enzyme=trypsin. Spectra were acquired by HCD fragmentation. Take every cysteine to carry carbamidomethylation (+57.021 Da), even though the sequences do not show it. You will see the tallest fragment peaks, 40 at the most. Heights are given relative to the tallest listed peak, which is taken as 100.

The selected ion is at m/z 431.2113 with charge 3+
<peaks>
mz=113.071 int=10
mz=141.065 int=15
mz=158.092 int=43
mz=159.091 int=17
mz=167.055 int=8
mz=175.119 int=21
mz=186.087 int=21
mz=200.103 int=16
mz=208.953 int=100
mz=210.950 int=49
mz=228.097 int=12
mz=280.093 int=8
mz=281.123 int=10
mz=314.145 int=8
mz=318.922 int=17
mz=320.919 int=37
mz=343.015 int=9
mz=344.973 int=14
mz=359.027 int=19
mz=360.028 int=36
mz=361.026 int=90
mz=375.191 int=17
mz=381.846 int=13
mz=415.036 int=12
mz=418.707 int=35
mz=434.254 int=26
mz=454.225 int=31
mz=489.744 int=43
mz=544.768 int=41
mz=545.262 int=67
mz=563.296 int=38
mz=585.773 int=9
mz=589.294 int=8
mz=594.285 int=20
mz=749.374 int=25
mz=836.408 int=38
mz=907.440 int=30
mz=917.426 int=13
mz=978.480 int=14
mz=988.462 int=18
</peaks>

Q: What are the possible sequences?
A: NAQAASWEMKR (confidence 99%)

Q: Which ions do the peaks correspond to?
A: 158.092 a2 | 159.091 W immonium | 175.119 y1 | 186.087 b2 | 200.103 internal AQ | 314.145 b3 | 375.191 y5^2 | 418.707 y6^2 | 434.254 y3 | 454.225 y7^2 | 489.744 y8^2 | 544.768 y9-18^2 | 545.262 y9-17^2 | 563.296 y4 | 589.294 y10^2 | 749.374 y5 | 836.408 y6 | 907.440 y7 | 978.480 y8

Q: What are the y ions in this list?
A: y1, y3, y4, y5, y6, y7, y8 and y10.

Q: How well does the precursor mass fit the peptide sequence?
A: The theoretical m/z is 431.2119, which gives an error of -1.4 ppm.